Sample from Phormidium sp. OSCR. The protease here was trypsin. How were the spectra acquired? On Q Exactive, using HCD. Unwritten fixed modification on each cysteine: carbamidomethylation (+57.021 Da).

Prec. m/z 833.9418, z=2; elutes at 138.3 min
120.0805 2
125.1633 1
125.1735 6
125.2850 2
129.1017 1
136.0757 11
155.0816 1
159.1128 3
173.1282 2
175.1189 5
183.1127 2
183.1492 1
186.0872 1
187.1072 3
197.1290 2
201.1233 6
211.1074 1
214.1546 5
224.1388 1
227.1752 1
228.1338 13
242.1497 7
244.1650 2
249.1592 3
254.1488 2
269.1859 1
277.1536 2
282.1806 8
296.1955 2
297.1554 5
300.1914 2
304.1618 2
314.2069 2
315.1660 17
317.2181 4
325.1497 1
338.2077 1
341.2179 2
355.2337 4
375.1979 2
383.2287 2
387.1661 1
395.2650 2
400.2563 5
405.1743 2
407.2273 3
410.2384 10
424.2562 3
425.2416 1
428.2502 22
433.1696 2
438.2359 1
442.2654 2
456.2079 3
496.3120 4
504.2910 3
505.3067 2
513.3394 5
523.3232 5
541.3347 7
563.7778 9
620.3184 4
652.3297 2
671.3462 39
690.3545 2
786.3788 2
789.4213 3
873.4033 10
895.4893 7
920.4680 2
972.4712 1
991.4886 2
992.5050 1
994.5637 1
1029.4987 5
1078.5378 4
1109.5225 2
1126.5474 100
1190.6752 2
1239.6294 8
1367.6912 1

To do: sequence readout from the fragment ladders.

For the precursor at m/z 833.9418 in charge state 2+, the neutral mass is 1665.869 Da.

y ladder (C-terminus first), start = water + proton (19.018):
y1 175.1189: +156.1011 = R
y2 304.1618: +129.0429 = E
y3 375.1979: +71.0361 = A
y ion 671.3462: +296.1483 = an unresolved gap
y ion 786.3788: +115.0326 = D
y ion 873.4033: +87.0245 = S
y ion 972.4712: +99.0679 = V
y ion 1029.4987: +57.0275 = G
y ion 1126.5474: +97.0487 = P
y ion 1239.6294: +113.0820 = L/I
y ion 1367.6912: +128.0618 = Q
From the final y ion to the full peptide (MH+): 299.19 = an unresolved gap

b series, N-terminal end first, starting from the mass of a proton (1.007):
b2 201.1233: +200.1160 = a gap (could be L/I + S, or T + V, in either order)
b3 300.1914: +99.0681 = V
b4 428.2502: +128.0588 = Q
b5 541.3347: +113.0845 = L/I

Putting the steps together: {200.1160}VQLPGVSD{296.1483}AER. This is not a full sequence. Mass does not tell L from I, so L stands for either.

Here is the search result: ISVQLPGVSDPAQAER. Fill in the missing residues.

200.1160: IS, 200.116 by calculation
296.1483: PAQ, 296.148 by calculation
The whole peptide comes to 1665.869 Da, against 1665.869 measured.

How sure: 0.99
Fragment annotation: 175.1189 -> y1 | 304.1618 -> y2 | 375.1979 -> y3 | 671.3462 -> y6 | 786.3788 -> y7 | 873.4033 -> y8 | 972.4712 -> y9 | 1029.4987 -> y10 | 1126.5474 -> y11 | 563.7778 -> y11^2+ | 1239.6294 -> y12 | 620.3184 -> y12^2+ | 1367.6912 -> y13 | 201.1233 -> b2 | 300.1914 -> b3 | 428.2502 -> b4 | 541.3347 -> b5 | 1109.5225 -> y11-NH3 | 183.1127 -> b2-H2O | 282.1806 -> b3-H2O | 410.2384 -> b4-H2O | 523.3232 -> b5-H2O | 173.1282 -> a2 | 400.2563 -> a4 | 513.3394 -> a5 | 155.0816 -> int. PG | 159.1128 -> int. SV-CO | 187.1072 -> int. SV | 214.1546 -> int. QL-CO | 228.1338 -> int. VQ | 242.1497 -> int. QL | 254.1488 -> int. PGV | 297.1554 -> int. PAQ | 315.1660 -> int. SVQ | 341.2179 -> int. VQL | 456.2079 -> int. PGVSD